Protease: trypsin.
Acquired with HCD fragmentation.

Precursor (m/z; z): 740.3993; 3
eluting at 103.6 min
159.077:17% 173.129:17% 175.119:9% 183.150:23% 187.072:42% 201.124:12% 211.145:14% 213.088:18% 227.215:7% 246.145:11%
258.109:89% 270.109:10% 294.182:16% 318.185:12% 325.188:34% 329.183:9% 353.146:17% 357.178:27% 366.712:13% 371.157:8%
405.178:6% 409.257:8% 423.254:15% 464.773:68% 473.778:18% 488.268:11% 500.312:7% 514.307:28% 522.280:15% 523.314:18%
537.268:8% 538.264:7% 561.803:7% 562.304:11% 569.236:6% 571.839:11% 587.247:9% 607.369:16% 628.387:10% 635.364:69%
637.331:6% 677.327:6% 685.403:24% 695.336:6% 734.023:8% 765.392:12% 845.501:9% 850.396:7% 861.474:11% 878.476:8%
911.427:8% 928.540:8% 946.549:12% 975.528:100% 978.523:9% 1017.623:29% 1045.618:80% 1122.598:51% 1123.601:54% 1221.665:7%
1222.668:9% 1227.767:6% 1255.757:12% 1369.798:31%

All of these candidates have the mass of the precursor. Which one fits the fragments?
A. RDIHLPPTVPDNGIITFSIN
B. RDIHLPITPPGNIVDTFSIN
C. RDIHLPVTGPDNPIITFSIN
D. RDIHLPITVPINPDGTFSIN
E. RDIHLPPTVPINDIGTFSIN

D: RDIHLPITVPINPDGTFSIN. Totals of matched b and y ions: 6 for A, 9 for B, 5 for C, 17 for D and 5 for E.

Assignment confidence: very strong
Fragment annotation: [(246.15, "y2"), (850.40, "y8"), (522.28, "b4"), (635.36, "b5"), (318.19, "b5^2"), (366.71, "b6^2"), (845.50, "b7"), (423.25, "b7^2"), (946.55, "b8"), (473.78, "b8^2"), (1045.62, "b9"), (523.31, "b9^2"), (571.84, "b10^2"), (1255.76, "b11"), (628.39, "b11^2"), (1369.80, "b12"), (685.40, "b12^2"), (928.54, "b8-18"), (464.77, "b8-18^2"), (514.31, "b9-18^2"), (861.47, "b16-18^2"), (978.52, "b18-18^2"), (607.37, "a5"), (1017.62, "a9"), (1227.77, "a11"), (270.11, "internal-PDG"), (325.19, "internal-PIN"), (371.16, "internal-PDGT"), (537.27, "internal-PINPD")]